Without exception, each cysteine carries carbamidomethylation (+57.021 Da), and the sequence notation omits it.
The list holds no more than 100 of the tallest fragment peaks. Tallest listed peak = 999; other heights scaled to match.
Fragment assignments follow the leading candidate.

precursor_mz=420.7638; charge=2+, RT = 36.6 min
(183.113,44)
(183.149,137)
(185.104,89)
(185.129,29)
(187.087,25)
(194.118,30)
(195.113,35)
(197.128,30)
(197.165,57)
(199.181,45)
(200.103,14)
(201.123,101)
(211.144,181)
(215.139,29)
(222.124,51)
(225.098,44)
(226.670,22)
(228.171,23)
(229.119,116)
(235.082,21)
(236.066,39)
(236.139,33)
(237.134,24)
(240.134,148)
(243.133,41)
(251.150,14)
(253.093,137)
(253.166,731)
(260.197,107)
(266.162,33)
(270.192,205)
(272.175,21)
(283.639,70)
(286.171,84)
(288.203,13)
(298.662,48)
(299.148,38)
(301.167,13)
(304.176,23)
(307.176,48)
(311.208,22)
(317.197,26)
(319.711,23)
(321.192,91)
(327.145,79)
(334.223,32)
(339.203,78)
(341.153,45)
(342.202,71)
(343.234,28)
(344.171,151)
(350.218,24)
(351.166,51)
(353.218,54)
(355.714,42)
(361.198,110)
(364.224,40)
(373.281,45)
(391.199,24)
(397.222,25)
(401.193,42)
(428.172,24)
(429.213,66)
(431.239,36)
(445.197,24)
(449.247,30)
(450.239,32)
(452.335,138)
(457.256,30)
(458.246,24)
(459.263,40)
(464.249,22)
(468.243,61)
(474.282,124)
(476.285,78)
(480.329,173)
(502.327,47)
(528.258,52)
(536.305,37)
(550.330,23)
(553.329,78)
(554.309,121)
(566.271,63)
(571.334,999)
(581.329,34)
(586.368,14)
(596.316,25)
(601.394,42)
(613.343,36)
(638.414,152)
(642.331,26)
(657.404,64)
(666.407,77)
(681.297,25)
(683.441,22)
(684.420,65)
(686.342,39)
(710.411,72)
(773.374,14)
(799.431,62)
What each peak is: 260.197: y2 +LK | 373.281: y3 +L | 502.327: y4 +E | 601.394: y5 +V | 240.134: b2 +(-17.03)-QK | 339.203: b3 +V | 468.243: b4 +E | 581.329: b5 +L | 222.124: b2-H2O | 321.192: b3-H2O | 450.239: b4-H2O | 311.208: a3
Shortlist: {"(-17.03)-QKVELLK": "90%"}
PTMs: cyclisation to pyroglutamate on the N-terminus
Molecular formula: C39H69N9O11
Calculated mass: 839.5117 Da
Error: +1.7 ppm
Intensity explained: 11%
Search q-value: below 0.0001
Source protein: Cytoplasmic dynein 2 heavy chain 1 (LMXM_27_1750, E9AZ75)
Position in protein: 3587-3593
Organism: Leishmania mexicana
Observed mass: 839.513 Da

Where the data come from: In terms of species, the sample is from Leishmania mexicana MHOM/GT/2001/U1103. Sample details: strain: MHOM/GT/2001/U1103 Cas9 T7; material: flagellar skeletons (axonemes) of promastigotes; genotype: parental (Cas9 T7); extract: detergent- and salt-insoluble flagellar skeleton fraction. The protease here was trypsin. How were the spectra acquired? On Q Exactive, using HCD.